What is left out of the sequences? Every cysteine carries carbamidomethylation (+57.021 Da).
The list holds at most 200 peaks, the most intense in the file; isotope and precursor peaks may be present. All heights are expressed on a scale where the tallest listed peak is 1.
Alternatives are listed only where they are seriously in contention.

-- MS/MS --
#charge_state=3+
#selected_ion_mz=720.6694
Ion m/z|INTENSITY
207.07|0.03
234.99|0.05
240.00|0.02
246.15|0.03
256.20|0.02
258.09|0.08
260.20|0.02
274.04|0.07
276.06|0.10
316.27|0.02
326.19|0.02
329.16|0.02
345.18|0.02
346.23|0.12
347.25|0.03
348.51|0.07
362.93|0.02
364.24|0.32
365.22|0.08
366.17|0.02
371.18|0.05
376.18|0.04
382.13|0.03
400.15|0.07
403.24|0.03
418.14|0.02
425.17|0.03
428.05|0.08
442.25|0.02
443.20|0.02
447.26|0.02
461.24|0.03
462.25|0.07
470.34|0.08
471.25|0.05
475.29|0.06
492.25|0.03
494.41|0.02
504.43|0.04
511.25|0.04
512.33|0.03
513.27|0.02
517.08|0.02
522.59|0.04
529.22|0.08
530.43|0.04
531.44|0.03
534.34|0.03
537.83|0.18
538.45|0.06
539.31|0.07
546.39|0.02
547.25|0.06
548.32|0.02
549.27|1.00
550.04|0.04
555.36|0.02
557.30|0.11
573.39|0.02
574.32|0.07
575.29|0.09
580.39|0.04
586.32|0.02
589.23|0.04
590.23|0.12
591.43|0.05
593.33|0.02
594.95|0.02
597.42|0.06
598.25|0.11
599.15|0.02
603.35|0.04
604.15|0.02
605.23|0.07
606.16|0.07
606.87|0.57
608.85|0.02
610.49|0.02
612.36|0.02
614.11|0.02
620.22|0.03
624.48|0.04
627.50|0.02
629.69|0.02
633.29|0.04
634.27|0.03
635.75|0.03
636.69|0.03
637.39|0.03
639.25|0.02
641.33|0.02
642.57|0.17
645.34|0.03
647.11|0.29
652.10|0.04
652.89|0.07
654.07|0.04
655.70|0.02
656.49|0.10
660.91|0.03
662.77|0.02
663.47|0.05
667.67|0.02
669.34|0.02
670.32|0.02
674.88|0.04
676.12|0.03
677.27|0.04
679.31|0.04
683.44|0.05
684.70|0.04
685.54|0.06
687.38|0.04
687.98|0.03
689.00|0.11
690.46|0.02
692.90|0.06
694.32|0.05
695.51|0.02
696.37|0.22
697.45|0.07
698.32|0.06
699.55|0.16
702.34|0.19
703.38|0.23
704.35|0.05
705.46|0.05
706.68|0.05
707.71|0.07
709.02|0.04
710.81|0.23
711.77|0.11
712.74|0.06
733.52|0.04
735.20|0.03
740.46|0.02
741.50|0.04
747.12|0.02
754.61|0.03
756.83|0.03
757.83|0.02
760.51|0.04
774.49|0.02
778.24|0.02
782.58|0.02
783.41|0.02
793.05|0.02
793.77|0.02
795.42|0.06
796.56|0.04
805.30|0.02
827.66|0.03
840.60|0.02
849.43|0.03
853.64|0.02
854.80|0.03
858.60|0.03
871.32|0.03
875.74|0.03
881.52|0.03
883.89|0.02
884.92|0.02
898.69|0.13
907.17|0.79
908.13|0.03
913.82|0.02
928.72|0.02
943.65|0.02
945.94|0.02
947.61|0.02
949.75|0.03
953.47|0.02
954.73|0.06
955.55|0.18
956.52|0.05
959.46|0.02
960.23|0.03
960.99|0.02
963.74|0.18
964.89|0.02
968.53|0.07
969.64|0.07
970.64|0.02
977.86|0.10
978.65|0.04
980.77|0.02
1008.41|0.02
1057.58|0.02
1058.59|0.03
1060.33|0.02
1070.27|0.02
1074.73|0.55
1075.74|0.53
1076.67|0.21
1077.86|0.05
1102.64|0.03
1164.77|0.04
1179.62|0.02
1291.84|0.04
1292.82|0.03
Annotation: y_2+ at 276.06; y_5+ at 696.37; y_5+ M+1 at 697.45; b_6+ at 702.34; y_6+ at 795.42; y_6+ M+1 at 796.56; y_14++ at 907.17; y_7+ at 955.55; y_7+ M+1 at 956.52; y_15++ at 963.74; b_9+ at 1058.59
Top candidate: SFIPKENQNFCVPCYEK
Est. probability: 99%
Formula: C96H142N24O29S2
Intensity explained: 14%
Cleavages seen: 8 of 16
Taxon: Mus musculus
Neutral mass: 2158.986 Da
Residues whose order the peaks leave open: S1-F2, P4-E6, N7-N9, P13-Y15, E16-K17

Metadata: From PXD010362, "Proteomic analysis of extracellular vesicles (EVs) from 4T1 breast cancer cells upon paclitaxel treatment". The sample under study is from Mus musculus. The sample: strain: 4T1; material: extracellular vesicles; treatment: vehicle (cremophor); time: 72 h; medium: EV-depleted medium with 5% FBS. Analysis was carried out on LTQ Orbitrap Elite. MS2 resolution: low (0.5 m/z tolerance).